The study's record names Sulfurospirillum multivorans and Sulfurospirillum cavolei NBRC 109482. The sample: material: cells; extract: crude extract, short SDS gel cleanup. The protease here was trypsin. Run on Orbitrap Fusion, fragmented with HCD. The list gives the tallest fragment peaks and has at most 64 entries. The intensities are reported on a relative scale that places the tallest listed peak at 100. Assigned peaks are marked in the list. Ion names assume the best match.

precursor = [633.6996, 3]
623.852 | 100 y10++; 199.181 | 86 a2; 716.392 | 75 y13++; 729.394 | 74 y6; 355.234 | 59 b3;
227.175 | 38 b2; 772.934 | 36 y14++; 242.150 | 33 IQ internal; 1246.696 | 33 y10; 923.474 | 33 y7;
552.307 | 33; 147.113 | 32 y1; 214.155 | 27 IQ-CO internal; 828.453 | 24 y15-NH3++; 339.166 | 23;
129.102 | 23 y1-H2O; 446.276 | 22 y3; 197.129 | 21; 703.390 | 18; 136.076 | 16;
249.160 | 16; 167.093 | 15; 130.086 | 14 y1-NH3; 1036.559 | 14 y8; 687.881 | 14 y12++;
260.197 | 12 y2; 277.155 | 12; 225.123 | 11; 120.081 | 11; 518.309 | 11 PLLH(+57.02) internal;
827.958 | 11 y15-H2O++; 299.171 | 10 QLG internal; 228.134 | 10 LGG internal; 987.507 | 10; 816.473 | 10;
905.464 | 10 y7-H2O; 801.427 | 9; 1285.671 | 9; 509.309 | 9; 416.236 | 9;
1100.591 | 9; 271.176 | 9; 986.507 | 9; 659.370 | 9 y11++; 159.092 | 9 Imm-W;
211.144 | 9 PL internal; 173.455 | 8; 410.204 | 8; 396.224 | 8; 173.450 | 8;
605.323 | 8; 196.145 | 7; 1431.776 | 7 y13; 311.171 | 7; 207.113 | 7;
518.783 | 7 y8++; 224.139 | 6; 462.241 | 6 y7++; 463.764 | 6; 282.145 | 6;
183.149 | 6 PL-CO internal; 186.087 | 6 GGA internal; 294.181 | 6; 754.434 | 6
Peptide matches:
1. IIQLGGAPLLH(+57.02)PADWLK (fairly confident)
Mods: carbamidomethylation on H11; Theoretical neutral mass: 1898.0778 Da; Precursor mass error: -0.4 ppm; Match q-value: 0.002; Protein match: Ferritin-like protein (SMUL_1347, A0AA86DXX3); Precursor neutral mass: 1898.077 Da; Residues the ladder does not order: P8-L9, P12-D14